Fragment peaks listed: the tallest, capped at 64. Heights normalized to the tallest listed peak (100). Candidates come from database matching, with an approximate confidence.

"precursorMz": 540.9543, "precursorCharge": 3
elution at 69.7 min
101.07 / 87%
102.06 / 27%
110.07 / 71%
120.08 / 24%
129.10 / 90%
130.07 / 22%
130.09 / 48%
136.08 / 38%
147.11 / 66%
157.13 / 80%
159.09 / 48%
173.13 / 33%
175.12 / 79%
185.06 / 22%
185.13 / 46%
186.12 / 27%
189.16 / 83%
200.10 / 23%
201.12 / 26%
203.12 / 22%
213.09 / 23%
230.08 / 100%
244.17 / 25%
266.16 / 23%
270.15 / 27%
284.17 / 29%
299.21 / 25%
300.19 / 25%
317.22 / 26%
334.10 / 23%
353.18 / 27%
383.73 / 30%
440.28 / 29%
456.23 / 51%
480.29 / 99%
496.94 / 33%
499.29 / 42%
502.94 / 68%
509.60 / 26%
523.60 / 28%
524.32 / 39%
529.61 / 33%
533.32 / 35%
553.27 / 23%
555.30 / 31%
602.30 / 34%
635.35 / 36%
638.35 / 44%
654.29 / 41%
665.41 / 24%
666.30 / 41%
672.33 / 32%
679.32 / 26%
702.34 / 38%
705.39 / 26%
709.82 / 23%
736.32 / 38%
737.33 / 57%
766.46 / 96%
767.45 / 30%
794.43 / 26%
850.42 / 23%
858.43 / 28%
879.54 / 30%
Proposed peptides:
  NPDTQWITK(+57.02)PVHK, probability 90%
Error: -0.6 ppm; Explained intensity: 36%; Bonds covered: 9 of 12; Precursor neutral mass: 1619.841 Da
Ions assigned: 147.11 [y1 +K]; 284.17 [y2 +H]; 480.29 [y4 +PV]; 665.41 [y5 +K(+57.02)]; 766.46 [y6 +T]; 383.73 [y6²⁺]; 879.54 [y7 +I]; 440.28 [y7²⁺]; 533.32 [y8²⁺ +W]; 705.39 [y11²⁺ +DTQ]; 502.94 [y12³⁺ +P]; 129.10 [y1-H2O]; 130.09 [y1-NH3]; 266.16 [y2-H2O]; 524.32 [y8-H2O²⁺]; 101.07 [imm. Q]; 110.07 [imm. H]; 159.09 [imm. W]

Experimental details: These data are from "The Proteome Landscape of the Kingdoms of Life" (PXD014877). Conditions of this sample: organism: Gallus gallus; fraction: high-pH fraction 7. The digest was prepared with trypsin. Instrument: Q Exactive; fragmentation: HCD.